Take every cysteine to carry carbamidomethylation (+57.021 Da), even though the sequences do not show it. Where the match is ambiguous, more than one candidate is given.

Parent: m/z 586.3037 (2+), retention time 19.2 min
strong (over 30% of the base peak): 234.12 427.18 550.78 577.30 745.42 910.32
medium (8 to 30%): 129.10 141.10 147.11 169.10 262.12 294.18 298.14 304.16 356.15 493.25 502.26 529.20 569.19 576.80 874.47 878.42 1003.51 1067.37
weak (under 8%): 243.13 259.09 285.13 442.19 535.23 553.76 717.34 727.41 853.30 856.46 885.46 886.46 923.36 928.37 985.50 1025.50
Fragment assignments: 129.10 is y1-H2O, 141.10 is a2, 147.11 is y1, 169.10 is b2, 259.09 is internal EE, 294.18 is y2, 298.14 is b3, 356.15 is internal PEE, 427.18 is b4, 493.25 is y8-H2O 2+, 502.26 is y8 2+, 550.78 is y9 2+, 577.30 is precursor-H2O 2+, 727.41 is y6-H2O, 745.42 is y6, 856.46 is y7-H2O, 874.47 is y7, 878.42 is b8, 985.50 is y8-H2O, 1003.51 is y8, 1025.50 is b9
Possible peptides:
#1 APEEPPKEFK | 99%
Modifications: none | Monoisotopic mass: 1170.5921 Da | Bonds covered: 6 of 9 | Neutral mass: 1170.593 Da | Order not shown by the fragments: P5-E8

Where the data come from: Sample conditions: run type: standard. Fragmentation type: HCD. Origin: chemical peptide synthesis.